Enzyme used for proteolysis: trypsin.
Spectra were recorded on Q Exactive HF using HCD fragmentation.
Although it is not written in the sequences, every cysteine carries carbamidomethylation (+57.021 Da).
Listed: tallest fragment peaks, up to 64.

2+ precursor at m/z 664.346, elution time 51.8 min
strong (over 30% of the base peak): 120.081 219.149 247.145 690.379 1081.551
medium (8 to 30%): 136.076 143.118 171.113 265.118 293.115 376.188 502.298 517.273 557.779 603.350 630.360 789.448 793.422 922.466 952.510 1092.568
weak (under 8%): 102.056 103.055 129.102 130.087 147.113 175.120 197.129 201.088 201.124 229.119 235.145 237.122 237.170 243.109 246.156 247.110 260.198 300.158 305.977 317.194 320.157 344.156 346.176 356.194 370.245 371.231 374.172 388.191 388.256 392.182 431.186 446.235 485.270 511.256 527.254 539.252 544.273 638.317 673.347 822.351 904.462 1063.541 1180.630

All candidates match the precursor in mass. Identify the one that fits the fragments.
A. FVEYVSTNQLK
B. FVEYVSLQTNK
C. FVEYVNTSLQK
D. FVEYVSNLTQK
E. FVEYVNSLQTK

A fits best.

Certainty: very high
Assignments:
| m/z | ion |
|---|---|
| 102.056 | Imm-E |
| 120.081 | Imm-F |
| 129.102 | y1-H2O |
| 130.087 | y1-NH3 |
| 136.076 | Imm-Y |
| 147.113 | y1 |
| 201.124 | int VE-CO |
| 219.149 | a2 |
| 229.119 | int VE |
| 243.109 | int NQ |
| 247.145 | b2 |
| 260.198 | y2 |
| 265.118 | int EY-CO |
| 293.115 | int EY |
| 344.156 | int TNQ |
| 356.194 | int NQL |
| 370.245 | y3-H2O |
| 371.231 | y3-NH3 |
| 374.172 | int VEY-H2O |
| 376.188 | b3 |
| 388.256 | y3 |
| 392.182 | int VEY |
| 431.186 | int STNQ |
| 485.270 | y4-NH3 |
| 502.298 | y4 |
| 511.256 | a4 |
| 539.252 | b4 |
| 603.350 | y5 |
| 638.317 | b5 |
| 673.347 | y6-NH3 |
| 690.379 | y6 |
| 789.448 | y7 |
| 952.510 | y8 |
| 1063.541 | y9-H2O |
| 1081.551 | y9 |
| 1180.630 | y10 |